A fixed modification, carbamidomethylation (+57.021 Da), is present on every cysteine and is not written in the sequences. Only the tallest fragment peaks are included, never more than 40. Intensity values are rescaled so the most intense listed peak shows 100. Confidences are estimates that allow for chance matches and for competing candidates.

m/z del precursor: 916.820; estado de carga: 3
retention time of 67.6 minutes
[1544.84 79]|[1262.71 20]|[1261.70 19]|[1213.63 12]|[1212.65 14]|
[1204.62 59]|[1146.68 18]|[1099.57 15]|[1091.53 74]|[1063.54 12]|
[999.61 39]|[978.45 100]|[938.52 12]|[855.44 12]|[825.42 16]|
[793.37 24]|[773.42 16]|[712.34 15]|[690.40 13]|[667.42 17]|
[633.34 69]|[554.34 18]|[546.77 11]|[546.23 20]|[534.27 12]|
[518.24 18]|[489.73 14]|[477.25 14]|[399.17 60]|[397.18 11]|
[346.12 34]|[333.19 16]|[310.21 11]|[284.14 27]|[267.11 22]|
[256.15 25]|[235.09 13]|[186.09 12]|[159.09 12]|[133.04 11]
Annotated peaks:
  133.04 imm(C(cam))
  159.09 imm(W)
  186.09 internal GQ
  256.15 internal PW-CO
  267.11 b2
  284.14 internal PW
  310.21 internal PLV
  333.19 y2
  346.12 internal CGQ
  397.18 b7++
  399.17 internal PWN[Deamidated]
  477.25 b4
  489.73 b9++
  534.27 b5
  554.34 internal PLVML
  633.34 b6
  667.42 internal PLVMLI
  690.40 y5
  793.37 b7
  978.45 b9
  999.61 y8
  1063.54 a10
  1091.53 b10
  1146.68 y9
  1204.62 b11
  1261.70 y10
  1262.71 y10 isotope
  1544.84 y12
Candidate peptides:
* HEPIGVCGQIIPWN[Deamidated]FPLVMLIWK [99%]
Modified residues: deamidation on N14
Chemical formula: C132H198N30O30S2
Intensity explained: 83%
Species: Homo sapiens
Residues whose order the peaks leave open: H1-E2, P3-I4, G8-Q9, P12-W13, P16-V18, M19-I21, W22-K23

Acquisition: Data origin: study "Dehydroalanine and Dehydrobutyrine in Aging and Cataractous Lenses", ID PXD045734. The analysed material came from Homo sapiens. Conditions of this sample: material: lens fiber cells; extract: urea-insoluble fraction; lens region: inner nucleus. Digestion of the proteins employed trypsin. Acquired on Q Exactive with HCD.